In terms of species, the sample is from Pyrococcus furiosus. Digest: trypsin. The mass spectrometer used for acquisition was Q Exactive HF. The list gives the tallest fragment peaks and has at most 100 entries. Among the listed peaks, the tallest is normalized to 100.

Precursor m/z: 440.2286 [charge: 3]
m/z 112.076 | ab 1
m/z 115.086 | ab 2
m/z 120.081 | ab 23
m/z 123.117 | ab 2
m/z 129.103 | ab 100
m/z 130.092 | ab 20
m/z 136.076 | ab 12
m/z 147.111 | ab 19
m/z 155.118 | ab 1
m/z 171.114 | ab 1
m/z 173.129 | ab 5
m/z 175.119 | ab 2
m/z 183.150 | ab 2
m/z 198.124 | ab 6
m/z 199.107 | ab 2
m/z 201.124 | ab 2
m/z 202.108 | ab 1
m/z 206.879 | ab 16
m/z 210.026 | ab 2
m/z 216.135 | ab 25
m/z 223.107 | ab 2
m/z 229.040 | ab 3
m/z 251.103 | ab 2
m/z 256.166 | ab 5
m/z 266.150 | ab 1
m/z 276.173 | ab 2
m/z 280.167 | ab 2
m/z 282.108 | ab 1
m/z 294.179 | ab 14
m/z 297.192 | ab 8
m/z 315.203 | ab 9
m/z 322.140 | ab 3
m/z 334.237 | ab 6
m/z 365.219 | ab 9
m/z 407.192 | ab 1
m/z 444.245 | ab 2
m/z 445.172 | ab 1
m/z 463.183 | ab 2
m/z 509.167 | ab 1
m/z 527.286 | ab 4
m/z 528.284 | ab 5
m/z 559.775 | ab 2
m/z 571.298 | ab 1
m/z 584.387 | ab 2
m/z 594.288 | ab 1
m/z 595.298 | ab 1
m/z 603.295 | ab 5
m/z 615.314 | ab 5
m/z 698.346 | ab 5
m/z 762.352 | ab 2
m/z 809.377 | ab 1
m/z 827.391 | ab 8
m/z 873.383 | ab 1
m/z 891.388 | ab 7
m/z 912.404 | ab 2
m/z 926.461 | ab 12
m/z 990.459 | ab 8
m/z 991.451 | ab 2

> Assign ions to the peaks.
147.111	y1
294.179	y2
365.219	y3
528.284	y4
615.314	y5
762.352	y6
891.388	y7
990.459	y8
559.775	y9²⁺
603.295	y10²⁺
201.124	b2
129.103	y1-H2O
276.173	y2-H2O
698.346	y6-CH4SO
827.391	y7-CH4SO
873.383	y7-H2O
926.461	y8-CH4SO
571.298	y10-CH4SO²⁺
594.288	y10-H2O²⁺
173.129	a2
297.192	internal-SKV-H2O
315.203	internal-SKV
322.140	internal-SYA
444.245	internal-SKVE
463.183	internal-VEM(ox)S
120.081	F immonium
136.076	Y immonium

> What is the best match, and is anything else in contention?
ISKVEM(ox)SYAFK, 99%

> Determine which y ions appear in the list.
y1, y2, y3, y4, y5, y6, y7, y8, y9 and y10.

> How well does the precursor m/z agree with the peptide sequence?
The m/z calculates to 440.2286, so the error is +0.1 ppm.

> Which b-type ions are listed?
b2.

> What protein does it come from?
DNA-directed RNA polymerase subunit beta (PF1564, Q8U0M3), residues 1086 to 1096.